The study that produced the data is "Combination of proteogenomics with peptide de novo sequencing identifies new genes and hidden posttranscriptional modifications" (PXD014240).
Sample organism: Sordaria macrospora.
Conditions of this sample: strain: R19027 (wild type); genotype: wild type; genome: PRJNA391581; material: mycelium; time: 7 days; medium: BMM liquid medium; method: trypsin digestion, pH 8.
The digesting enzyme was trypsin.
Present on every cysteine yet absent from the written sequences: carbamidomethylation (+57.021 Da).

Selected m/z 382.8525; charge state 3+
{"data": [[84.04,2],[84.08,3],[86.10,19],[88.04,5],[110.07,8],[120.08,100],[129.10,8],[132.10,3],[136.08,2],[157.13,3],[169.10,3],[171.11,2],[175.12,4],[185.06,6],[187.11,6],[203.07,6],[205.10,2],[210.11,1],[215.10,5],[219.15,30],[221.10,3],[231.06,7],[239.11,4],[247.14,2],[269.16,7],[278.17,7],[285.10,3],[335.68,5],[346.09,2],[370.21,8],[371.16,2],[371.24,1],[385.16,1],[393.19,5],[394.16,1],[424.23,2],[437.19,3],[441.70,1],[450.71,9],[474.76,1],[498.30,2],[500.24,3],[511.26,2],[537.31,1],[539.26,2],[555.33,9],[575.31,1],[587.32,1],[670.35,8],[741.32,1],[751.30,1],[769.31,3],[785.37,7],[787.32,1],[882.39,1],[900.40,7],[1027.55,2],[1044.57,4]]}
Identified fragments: 84.08 is Imm-K-NH3; 86.10 is Imm-L/I; 88.04 is Imm-D; 110.07 is Imm-H; 120.08 is Imm-F; 132.10 is y_1; 187.11 is internal-VD-CO; 203.07 is internal-DD-CO; 215.10 is internal-VD; 219.15 is a_2; 221.10 is internal-TH-H2O; 231.06 is internal-DD; 239.11 is internal-TH; 247.14 is b_2; 269.16 is y_2; 278.17 is y_5++; 335.68 is y_6++; 346.09 is internal-DDD; 370.21 is y_3; 393.19 is y_7++; 424.23 is internal-GKTH; 441.70 is y_8-H2O++; 450.71 is y_8++; 498.30 is y_4; 500.24 is y_9++; 537.31 is y_5-H2O; 555.33 is y_5; 670.35 is y_6; 785.37 is y_7; 882.39 is y_8-H2O; 900.40 is y_8
Best match: FVDDDGKTHL - 99%
Mods: none
Formula: C50H75N13O18
Monoisotopic mass: 1145.5353 Da
Share of listed intensity explained: 81%
Bond coverage: 9 of 9
Protein's organism: Sordaria macrospora
Precursor neutral mass: 1145.536 Da
Residues whose order the peaks leave open: none